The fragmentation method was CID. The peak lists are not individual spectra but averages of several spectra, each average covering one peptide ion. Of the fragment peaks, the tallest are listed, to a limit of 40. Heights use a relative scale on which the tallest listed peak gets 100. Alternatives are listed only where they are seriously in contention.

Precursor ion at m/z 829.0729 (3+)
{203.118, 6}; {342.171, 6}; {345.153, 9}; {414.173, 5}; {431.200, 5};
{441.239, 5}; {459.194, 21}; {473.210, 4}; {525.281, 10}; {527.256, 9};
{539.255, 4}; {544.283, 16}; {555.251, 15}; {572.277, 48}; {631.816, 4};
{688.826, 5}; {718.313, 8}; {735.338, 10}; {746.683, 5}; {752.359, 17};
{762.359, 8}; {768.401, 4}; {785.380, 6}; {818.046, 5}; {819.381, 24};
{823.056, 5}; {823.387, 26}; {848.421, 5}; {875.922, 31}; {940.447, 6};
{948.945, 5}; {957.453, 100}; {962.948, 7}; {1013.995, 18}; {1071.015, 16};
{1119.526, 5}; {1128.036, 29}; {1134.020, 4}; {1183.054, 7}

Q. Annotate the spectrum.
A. y5 525.281; y7 +KD 768.401; y9 +GD 940.447; y10^2 +H 539.255; y13^2 +DAL 688.826; y14^2 +F 762.359; y15^2 +N 819.381; y16^2 +L 875.922; y17^2 +Y 957.453; y18^2 +I 1013.995; y19^2 +N 1071.015; y20^2 +N 1128.036; y20^3 752.359; y21^3 +V 785.380; b3 +MVN 345.153; b4 +N 459.194; b5 +I 572.277; b6 +Y 735.338; b7 +L 848.421; y17-NH3^2 948.945; y20-NH3^2 1119.526; b5-NH3 555.251; b6-NH3 718.313; a2 203.118; a4 431.200; a5 544.283; parent-H2O^3 823.056; parent-NH3^3 823.387; NNI internal 342.171; VNNI internal 441.239

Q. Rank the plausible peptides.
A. MVNNIYLNFDALHGDKDHGGVR
Match probability: 99%
Alternatives: none in contention